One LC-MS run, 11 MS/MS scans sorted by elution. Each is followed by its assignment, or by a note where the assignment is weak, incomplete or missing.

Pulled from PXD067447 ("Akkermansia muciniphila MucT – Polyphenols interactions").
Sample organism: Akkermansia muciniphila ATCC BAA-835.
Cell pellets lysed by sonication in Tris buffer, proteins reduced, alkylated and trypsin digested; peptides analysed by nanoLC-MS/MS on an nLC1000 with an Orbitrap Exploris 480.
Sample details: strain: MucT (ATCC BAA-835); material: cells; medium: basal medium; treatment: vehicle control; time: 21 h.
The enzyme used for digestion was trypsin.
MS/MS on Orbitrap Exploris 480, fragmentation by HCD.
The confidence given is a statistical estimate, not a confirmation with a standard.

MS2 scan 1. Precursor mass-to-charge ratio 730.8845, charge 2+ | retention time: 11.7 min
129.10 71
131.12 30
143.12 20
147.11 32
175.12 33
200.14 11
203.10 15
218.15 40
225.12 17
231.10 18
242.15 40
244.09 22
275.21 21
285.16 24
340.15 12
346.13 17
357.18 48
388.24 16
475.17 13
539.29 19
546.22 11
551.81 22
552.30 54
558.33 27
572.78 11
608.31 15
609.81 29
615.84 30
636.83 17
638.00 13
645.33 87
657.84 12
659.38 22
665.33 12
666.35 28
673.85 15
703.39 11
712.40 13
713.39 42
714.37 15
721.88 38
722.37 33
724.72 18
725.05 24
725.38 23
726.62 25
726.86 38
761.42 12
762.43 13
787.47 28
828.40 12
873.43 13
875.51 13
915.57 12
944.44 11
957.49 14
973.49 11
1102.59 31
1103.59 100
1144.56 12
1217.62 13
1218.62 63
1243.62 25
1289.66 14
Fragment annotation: y1 +K 147.11 | y2 +A 218.15 | y7 659.38 | y8 +K 787.47 | y9 +K 915.57 | y11^2 +EA 558.33 | y12^2 +D 615.84 | b2 +TE 231.10 | b3 +D 346.13 | b4 +E 475.17 | b8 873.43 | b11 +AEA 1144.56 | b11^2 572.78 | b12 +V 1243.62 | b13^2 +A 657.84 | y1-H2O 129.10 | y2-H2O 200.14 | a2 203.10 | parent-H2O^2 721.88 | parent-NH3^2 722.37 | internal-AVA 242.15
Leading candidate: TEDEAKKAAEAVAK
Chance of being right: 0.99
Modifications: none
Organism: Akkermansia muciniphila
Precursor neutral mass: 1459.754 Da
Order not shown by the fragments: T1-E2, A9-A11

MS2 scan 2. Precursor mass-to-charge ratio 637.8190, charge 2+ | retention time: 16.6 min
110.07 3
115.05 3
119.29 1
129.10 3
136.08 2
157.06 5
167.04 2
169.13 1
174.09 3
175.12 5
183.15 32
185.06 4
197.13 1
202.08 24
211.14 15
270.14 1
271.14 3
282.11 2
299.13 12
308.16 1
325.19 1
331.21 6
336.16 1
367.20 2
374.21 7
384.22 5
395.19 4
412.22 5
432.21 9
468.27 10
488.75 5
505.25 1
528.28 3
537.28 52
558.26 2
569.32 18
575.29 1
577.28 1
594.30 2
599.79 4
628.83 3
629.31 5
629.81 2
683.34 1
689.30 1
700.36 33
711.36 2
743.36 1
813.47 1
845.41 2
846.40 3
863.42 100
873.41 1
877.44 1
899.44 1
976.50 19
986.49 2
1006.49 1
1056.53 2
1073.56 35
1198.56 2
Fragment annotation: y1 +R 175.12 | y3 +GV 331.21 | y4 +H 468.27 | y5 +T 569.32 | y6 +M 700.36 | y7 +Y 863.42 | y7^2 432.21 | y8 +I 976.50 | y8^2 488.75 | y9 +P 1073.56 | y9^2 537.28 | y10^2 +N 594.30 | b2 +SN 202.08 | b3 +P 299.13 | b4 +I 412.22 | b5 +Y 575.29 | y7-H2O 845.41 | y7-NH3 846.40 | y9-NH3 1056.53 | y9-H2O^2 528.28 | b2-NH3 185.06 | b3-NH3 282.11 | b4-NH3 395.19 | b5-NH3 558.26 | b6-NH3 689.30 | a2 174.09 | a3 271.14 | a4 384.22 | internal-PI-CO 183.15 | internal-PI 211.14 | internal-NPI 325.19 | internal-PIY 374.21 | internal-PIYM 505.25 | H immonium 110.07 | Y immonium 136.08
Leading candidate: SNPIYMTHGVR
Chance of being right: 0.99
Modifications: none
Organism: Akkermansia muciniphila
Precursor neutral mass: 1273.623 Da
Order not shown by the fragments: G9-V10

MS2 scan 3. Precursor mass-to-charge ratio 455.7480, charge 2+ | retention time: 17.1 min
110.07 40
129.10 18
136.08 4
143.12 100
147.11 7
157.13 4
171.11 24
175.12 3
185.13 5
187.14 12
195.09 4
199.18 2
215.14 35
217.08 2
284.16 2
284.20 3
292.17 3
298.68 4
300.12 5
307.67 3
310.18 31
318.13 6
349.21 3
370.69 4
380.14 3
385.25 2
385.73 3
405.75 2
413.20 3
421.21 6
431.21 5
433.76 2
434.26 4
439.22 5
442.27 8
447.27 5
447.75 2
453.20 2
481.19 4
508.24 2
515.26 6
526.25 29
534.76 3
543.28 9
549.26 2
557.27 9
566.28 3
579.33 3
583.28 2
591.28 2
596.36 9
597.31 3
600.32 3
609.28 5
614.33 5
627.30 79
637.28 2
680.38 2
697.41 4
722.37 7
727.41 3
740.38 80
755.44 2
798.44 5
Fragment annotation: y1 +K 147.11 | y2 +Y 310.18 | y3 +E 439.22 | y4 +S 526.25 | y5 +T 627.30 | y6 +I 740.38 | y6^2 370.69 | b2 +GI 171.11 | b3 +I 284.20 | b4 +T 385.25 | y1-H2O 129.10 | y2-H2O 292.17 | y3-H2O 421.21 | y4-H2O 508.24 | y5-H2O 609.28 | y6-H2O 722.37 | a2 143.12 | internal-IT-CO 187.14 | internal-IT 215.14 | internal-SE 217.08 | internal-TSE-H2O 300.12 | internal-TSE 318.13 | internal-SEY 380.14 | internal-ITSE 431.21 | internal-TSEY 481.19 | Y immonium 136.08
Leading candidate: GIITSEYK
Chance of being right: 0.99
Modifications: none
Organism: Akkermansia muciniphila
Precursor neutral mass: 909.481 Da
Order not shown by the fragments: G1-I2

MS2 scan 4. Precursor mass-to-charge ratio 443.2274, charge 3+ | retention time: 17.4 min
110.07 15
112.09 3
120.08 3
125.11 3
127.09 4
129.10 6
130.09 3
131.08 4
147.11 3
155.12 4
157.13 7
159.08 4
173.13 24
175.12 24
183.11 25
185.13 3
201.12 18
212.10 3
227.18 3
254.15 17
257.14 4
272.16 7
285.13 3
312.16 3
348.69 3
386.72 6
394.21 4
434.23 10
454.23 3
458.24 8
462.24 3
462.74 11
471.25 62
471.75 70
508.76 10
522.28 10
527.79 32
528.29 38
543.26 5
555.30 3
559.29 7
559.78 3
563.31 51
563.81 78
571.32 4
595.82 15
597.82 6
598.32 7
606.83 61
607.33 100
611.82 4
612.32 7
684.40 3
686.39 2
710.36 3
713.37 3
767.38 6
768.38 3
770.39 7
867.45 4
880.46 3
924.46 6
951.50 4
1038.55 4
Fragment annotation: y1 +K 147.11 | y4 +HMR 571.32 | y5 +L 684.40 | y7^2 +CQ 458.24 | y8^2 +T 508.76 | y9^2 +T 559.29 | b3 +[Gln->pyro-Glu]-QVT 312.16 | y1-H2O 129.10 | y1-NH3 130.09 | a2 183.11 | H immonium 110.07 | R-NH3 immonium 112.09
Leading candidate: [Gln->pyro-Glu]-QVTTCQLHMRK
Chance of being right: 0.90
Modifications: cyclisation to pyroglutamate on the N-terminus
Organism: Akkermansia muciniphila
Precursor neutral mass: 1326.660 Da
Order not shown by the fragments: Q1-V2, C5-Q6, H8-R10

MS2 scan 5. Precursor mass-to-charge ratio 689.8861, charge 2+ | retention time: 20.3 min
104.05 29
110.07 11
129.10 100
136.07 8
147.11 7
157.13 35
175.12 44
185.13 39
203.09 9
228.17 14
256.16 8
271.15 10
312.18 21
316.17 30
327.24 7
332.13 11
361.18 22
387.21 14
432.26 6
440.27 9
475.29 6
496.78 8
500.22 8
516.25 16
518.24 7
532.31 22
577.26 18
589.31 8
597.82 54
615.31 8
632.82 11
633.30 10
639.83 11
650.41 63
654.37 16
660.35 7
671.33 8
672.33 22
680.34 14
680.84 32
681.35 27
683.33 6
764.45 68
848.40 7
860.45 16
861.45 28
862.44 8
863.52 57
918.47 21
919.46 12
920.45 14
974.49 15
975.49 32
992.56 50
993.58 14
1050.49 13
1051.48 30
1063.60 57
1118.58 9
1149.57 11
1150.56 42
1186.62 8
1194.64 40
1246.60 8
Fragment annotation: y1 +R 175.12 | y2 +H 312.18 | y3 +K 440.27 | y5 +PL 650.41 | y6 +N 764.45 | y7 +V 863.52 | y7^2 432.26 | y8 +E 992.56 | y8^2 496.78 | y9 +A 1063.60 | y9^2 532.31 | y10 +M 1194.64 | y10^2 597.82 | y11^2 +L 654.37 | b2 +AL 185.13 | b3 +M 316.17 | b4 +A 387.21 | b5 +E 516.25 | b6 +V 615.31 | y10-NH3^2 589.31 | a2 157.13 | internal-MA 203.09 | internal-MAE 332.13 | M immonium 104.05 | H immonium 110.07
Leading candidate: ALMAEVNPLKHR
Chance of being right: 0.99
Modifications: none
Organism: Akkermansia muciniphila
Precursor neutral mass: 1377.758 Da
Order not shown by the fragments: P8-L9

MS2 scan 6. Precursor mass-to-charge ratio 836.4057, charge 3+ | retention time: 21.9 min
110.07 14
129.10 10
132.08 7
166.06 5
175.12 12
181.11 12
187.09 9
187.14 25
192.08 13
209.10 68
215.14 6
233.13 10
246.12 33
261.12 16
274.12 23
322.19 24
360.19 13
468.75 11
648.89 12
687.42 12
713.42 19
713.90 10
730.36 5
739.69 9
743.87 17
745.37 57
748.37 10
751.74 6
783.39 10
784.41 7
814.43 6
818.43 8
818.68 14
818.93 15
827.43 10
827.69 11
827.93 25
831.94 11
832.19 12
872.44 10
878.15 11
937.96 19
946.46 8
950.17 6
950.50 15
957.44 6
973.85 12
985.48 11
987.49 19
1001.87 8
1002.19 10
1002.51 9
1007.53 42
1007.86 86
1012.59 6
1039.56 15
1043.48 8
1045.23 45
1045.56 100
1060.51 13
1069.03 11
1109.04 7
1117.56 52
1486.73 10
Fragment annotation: y1 +R 175.12 | y7 946.46 | y8 +N 1060.51 | y12 1486.73 | y12^2 743.87 | y14^2 +KE 872.44 | y15^2 +M 937.96 | y16^2 +V 987.49 | y17^2 +Y 1069.03 | y18^2 +P 1117.56 | y18^3 745.37 | b2 +SW 274.12 | y8-NH3 1043.48 | y18-NH3^2 1109.04 | a2 246.12 | internal-PYV 360.19 | internal-PYVMKE 748.37
Leading candidate: SWPYVMKEPSNKNYTSYKER
Chance of being right: 0.99
Modifications: none
Organism: Akkermansia muciniphila
Precursor neutral mass: 2506.195 Da
Order not shown by the fragments: S1-W2, K7-E8, P9-K12, Y14-E19

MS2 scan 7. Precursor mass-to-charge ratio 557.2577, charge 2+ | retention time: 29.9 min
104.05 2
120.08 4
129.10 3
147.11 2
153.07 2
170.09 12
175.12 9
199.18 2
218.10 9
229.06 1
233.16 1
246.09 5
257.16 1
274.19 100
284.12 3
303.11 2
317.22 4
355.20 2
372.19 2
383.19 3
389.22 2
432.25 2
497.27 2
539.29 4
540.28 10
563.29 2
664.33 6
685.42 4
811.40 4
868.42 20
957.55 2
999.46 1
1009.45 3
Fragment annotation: y1 +K 147.11 | y3 +GL 317.22 | y4 +D 432.25 | y5 +M 563.29 | y6 +T 664.33 | y7 +F 811.40 | y8 +G 868.42 | y9 +M 999.46 | b2 +NM 246.09 | b3 +G 303.11 | y1-H2O 129.10 | b2-NH3 229.06 | a2 218.10 | M immonium 104.05 | F immonium 120.08
Leading candidate: NMGFTMDGLK
Chance of being right: 0.99
Modifications: none
Organism: Akkermansia muciniphila
Precursor neutral mass: 1112.501 Da
Order not shown by the fragments: G8-L9

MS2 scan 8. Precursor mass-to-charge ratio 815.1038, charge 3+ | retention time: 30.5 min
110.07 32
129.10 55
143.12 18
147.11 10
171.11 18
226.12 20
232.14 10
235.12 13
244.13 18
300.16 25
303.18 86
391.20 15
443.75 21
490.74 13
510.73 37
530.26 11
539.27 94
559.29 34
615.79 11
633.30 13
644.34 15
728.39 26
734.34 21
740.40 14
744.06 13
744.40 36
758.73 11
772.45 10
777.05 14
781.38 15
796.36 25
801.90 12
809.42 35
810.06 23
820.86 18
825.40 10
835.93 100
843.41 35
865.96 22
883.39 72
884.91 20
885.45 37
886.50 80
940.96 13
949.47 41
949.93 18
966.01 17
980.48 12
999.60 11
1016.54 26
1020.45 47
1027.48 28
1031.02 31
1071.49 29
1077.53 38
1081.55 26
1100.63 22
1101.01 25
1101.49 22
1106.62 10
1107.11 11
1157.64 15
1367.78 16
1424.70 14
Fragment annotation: y1 +K 147.11 | y8 886.50 | y8^2 443.75 | y10 +TL 1100.63 | b10^2 615.79 | y1-H2O 129.10 | parent-NH3^3 809.42
Leading candidate: NDKQQWTLDTLTLPSKQDLAK
Chance of being right: 0.60
Not ruled out: another sequence or form (prob. 0.40)
Precursor neutral mass: 2442.290 Da

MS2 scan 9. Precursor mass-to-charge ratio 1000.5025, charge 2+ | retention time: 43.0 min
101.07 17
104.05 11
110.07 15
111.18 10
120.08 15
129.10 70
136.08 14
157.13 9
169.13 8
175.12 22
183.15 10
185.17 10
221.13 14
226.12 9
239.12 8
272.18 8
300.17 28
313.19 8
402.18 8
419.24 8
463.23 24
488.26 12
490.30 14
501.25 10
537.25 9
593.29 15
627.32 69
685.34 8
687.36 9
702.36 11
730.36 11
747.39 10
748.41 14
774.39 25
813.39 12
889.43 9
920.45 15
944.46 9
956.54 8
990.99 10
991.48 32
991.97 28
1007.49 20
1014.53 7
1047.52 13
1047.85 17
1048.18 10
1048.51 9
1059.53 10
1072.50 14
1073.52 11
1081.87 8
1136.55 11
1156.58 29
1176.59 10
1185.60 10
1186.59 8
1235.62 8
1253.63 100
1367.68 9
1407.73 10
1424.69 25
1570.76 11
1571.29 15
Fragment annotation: y1 +R 175.12 | y3 +PF 419.24 | y6 +PGN 687.36 | y7 +S 774.39 | y8 +D 889.43 | y10 +GI 1059.53 | y11 +P 1156.58 | y12 +P 1253.63 | y12^2 627.32 | y13 +N 1367.68 | y14 +G 1424.69 | b2 +IW 300.17 | b3 +Y 463.23 | b6 +LGN 747.39 | y12-H2O 1235.62 | b6-NH3 730.36 | a2 272.18 | F immonium 120.08 | Y immonium 136.08
Leading candidate: IWYLGNPPGIDSPGNPFR
Chance of being right: 0.99
Modifications: none
Organism: Akkermansia muciniphila
Precursor neutral mass: 1998.990 Da
Order not shown by the fragments: I1-W2, G9-I10, P13-N15, P16-F17

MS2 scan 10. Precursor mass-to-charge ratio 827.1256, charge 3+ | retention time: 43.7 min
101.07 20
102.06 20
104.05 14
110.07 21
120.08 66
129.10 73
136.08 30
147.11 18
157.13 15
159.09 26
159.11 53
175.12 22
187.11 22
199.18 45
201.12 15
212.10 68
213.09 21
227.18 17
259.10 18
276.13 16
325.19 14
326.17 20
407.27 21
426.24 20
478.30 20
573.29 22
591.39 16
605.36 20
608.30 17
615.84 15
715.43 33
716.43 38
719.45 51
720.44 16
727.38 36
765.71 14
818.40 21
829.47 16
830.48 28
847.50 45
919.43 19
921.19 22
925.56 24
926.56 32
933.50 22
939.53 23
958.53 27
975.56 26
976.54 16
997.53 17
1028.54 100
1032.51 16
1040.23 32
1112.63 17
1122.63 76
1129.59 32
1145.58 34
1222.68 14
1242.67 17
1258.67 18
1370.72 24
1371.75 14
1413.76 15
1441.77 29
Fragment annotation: y1 +K 147.11 | y3 +FL 407.27 | y4 +A 478.30 | y5 +L 591.39 | y7 +GA 719.45 | y8 +Q 847.50 | y9 +Q 975.56 | y10 +F 1122.63 | b2 +LI 227.18 | b5 +SKY 605.36 | b9 933.50 | b11 +PD 1145.58 | b11^2 573.29 | b12 +L 1258.67 | y1-H2O 129.10 | y8-NH3 830.48 | y9-NH3 958.53 | b20-NH3^2 1028.54 | a2 199.18 | internal-IS 201.12 | internal-PD 213.09 | internal-FQ 276.13 | internal-PDL 326.17 | Q immonium 101.07 | F immonium 120.08 | Y immonium 136.08
Leading candidate: LISKYPGSSPDLVFQQGALAFLK
Chance of being right: 0.99
Modifications: none
Organism: Akkermansia muciniphila
Precursor neutral mass: 2478.355 Da
Order not shown by the fragments: S3-Y5, P6-S9, P10-D11, G17-A18, F21-L22

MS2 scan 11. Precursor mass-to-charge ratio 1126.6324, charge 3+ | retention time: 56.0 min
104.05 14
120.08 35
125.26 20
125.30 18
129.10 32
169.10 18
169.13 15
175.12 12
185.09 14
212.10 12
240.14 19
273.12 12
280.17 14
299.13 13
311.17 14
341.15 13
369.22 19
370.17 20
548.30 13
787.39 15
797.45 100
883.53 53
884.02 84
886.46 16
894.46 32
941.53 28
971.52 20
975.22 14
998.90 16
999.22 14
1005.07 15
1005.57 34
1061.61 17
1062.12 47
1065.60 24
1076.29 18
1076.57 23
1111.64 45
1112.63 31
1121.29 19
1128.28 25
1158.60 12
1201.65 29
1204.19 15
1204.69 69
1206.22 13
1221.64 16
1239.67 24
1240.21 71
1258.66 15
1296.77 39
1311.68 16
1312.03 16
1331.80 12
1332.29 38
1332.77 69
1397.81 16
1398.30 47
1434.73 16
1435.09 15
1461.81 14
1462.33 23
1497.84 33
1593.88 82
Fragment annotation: y1 +R 175.12 | y17^2 883.53 | y19^2 +KD 1005.07 | y20^2 +L 1061.61 | y25^2 1331.80 | b3 +GQS 273.12 | b8 787.39 | b10 +LA 971.52 | b14 1497.84 | b23^2 1204.19 | b31-NH3^2 1593.88 | M immonium 104.05 | y19^2 isotope 1005.57
Leading candidate: GQSLAQMALAWVLKDPVVTTALIGASRPSQIR
Chance of being right: 0.90
Modifications: none
Organism: Akkermansia muciniphila
Precursor neutral mass: 3376.875 Da
Order not shown by the fragments: G1-S3, L4-M7, L9-A10, W11-V12, P16-I23, G24-I31